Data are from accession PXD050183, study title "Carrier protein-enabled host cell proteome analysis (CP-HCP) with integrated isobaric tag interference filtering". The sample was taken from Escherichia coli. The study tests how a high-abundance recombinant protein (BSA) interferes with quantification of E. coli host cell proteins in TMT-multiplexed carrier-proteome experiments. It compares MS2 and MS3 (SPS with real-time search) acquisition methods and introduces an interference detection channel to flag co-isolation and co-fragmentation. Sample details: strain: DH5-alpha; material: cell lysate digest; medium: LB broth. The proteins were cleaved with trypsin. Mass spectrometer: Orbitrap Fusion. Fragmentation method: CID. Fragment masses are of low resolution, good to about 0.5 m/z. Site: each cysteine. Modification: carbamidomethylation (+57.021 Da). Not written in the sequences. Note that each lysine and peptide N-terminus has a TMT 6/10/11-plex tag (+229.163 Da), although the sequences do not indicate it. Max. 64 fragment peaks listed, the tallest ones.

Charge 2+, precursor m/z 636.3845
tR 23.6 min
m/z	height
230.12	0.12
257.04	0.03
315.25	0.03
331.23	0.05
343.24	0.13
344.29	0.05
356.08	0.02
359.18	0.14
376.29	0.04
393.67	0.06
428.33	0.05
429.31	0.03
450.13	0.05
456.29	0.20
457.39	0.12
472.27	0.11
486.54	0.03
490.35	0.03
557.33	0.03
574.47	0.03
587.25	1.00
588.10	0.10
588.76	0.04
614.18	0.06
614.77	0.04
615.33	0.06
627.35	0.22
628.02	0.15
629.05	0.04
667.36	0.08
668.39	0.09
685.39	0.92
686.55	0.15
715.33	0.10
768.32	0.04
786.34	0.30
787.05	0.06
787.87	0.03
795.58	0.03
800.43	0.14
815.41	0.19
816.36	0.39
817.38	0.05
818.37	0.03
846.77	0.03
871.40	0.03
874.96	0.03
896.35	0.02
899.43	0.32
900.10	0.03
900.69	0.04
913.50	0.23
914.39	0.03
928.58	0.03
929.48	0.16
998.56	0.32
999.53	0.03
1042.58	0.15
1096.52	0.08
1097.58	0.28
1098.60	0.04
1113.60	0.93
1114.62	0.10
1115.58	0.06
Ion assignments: 557.33 -> y5, 685.39 -> y6, 343.24 -> y6^2, 800.43 -> y7, 913.50 -> y8, 359.18 -> b1, 472.27 -> b2, 587.25 -> b3, 715.33 -> b4, 786.34 -> b5, 899.43 -> b6, 998.56 -> b7, 1097.58 -> b8, 257.04 -> y2-NH3, 667.36 -> y6-H2O, 668.39 -> y6-NH3, 768.32 -> b5-H2O, 331.23 -> a1, 627.35 -> p-H2O^2, 588.10 -> b3 iso1, 686.55 -> y6 iso1, 914.39 -> y8 iso1, 999.53 -> b7 iso1, 1098.60 -> b8 iso1
Sequence: ELDQALVVR - 0.99
Modified residues: only the fixed ones
Elemental formula: C53[13C]4H99N14[15N]O17
Calculated mass: 1270.7448 Da
Matched intensity: 57%
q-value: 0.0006
Protein match: G/U mismatch-specific DNA glycosylase (mug, Q8XAN4)
Residues: 158-166
Species: Escherichia coli
Measured neutral mass: 1270.754 Da